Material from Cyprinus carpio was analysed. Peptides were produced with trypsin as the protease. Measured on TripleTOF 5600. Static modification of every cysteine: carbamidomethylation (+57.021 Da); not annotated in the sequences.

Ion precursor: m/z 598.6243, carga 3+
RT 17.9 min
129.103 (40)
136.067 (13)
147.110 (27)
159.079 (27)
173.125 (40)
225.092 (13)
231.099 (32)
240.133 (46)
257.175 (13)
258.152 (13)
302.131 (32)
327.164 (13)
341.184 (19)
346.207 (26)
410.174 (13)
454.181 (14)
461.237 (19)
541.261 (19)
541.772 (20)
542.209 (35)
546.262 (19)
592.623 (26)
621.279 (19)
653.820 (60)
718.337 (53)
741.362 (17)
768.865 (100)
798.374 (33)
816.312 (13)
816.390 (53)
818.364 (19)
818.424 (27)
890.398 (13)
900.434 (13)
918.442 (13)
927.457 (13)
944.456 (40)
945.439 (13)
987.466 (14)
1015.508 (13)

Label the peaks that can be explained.
129.103 [y1-H2O] | 147.110 [y1] | 159.079 [b2] | 231.099 [internal TE] | 240.133 [b3-H2O] | 341.184 [b4-H2O] | 346.207 [y3] | 461.237 [y4] | 541.261 [b6-H2O] | 542.209 [internal PEEDA] | 546.262 [y9++] | 592.623 [p-H2O+++] | 653.820 [y12++] | 718.337 [y13++] | 768.865 [y14++] | 798.374 [y7-H2O] | 816.390 [y7] | 927.457 [y8-NH3] | 944.456 [y8]

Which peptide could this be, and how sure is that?
GTVTEASGFKPEEDAQK
Estimated confidence: very high